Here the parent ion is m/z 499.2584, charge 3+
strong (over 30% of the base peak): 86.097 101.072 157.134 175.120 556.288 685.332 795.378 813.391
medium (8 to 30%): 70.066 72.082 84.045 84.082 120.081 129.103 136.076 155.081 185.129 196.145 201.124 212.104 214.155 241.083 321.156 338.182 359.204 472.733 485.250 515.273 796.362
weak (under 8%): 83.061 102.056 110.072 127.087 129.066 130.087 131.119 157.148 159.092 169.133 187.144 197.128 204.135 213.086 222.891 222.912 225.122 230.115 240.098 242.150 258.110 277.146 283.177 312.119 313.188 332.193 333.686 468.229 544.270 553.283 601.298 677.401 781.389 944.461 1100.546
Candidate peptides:
  QIGPGVYDIH[+57.0215]SPR (90%)
Theoretical neutral mass: 1494.7579 Da
Precursor error: -3.0 ppm
Cleavages seen: 8 of 12
Source protein: 5-methyltetrahydropteroyltriglutamate--homocysteine S-methyltransferase (BJF96_g7492, A0A2J8FR33)
Residues: 696-708
Measured neutral mass: 1494.753 Da
Residues whose order the peaks leave open: Q1-I2, G3-P4, G5-V6, S11-P12
Identified fragments: 70.066 [immonium P]; 72.082 [immonium V]; 84.045 [immonium Q-NH3]; 86.097 [immonium L/I]; 101.072 [a1]; 110.072 [immonium H]; 136.076 [immonium Y]; 175.120 [y1]; 212.104 [GPG internal]; 214.155 [a2]; 225.122 [b2-NH3]; 242.150 [b2]; 277.146 [y4 2+]; 333.686 [y5 2+]; 359.204 [y3]; 472.733 [y7 2+]; 553.283 [y4]; 781.389 [y6]; 813.391 [b8-NH3]; 944.461 [y7]; 1100.546 [y9]

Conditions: The origin of the sample is Verticillium dahliae JR2. The protein sample was treated with trypsin for digestion. Data were collected on Q Exactive HF. Multiply charged fragments may be listed at their singly charged m/z, since the data were charge-deconvoluted.